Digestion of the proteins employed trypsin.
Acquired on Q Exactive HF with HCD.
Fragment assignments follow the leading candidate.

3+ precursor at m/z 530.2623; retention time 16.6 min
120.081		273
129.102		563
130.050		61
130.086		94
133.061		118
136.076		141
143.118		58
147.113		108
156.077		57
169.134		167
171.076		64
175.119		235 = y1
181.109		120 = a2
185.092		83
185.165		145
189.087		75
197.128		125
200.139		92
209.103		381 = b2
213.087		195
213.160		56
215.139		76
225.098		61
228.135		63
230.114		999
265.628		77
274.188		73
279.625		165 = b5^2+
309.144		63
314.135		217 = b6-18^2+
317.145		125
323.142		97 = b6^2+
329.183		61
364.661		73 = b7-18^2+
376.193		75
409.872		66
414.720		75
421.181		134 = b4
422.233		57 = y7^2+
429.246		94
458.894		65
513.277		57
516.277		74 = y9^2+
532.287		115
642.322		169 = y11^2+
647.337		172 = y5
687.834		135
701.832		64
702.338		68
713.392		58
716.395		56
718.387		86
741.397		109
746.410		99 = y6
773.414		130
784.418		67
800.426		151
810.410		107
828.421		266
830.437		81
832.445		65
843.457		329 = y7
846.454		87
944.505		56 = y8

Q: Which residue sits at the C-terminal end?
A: R (arginine).

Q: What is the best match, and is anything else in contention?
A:
  HAPDHSTPVEETLR (99%)

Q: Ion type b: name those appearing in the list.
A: b2, b4, b5 and b6.

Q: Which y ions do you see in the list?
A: y1, y5, y6, y7, y8, y9 and y11.

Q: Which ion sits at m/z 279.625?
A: The peak at m/z 279.625 is the ion b5^2+, which here means the first 5 residues (HAPDH), charge 2+.

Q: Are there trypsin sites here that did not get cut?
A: No missed sites.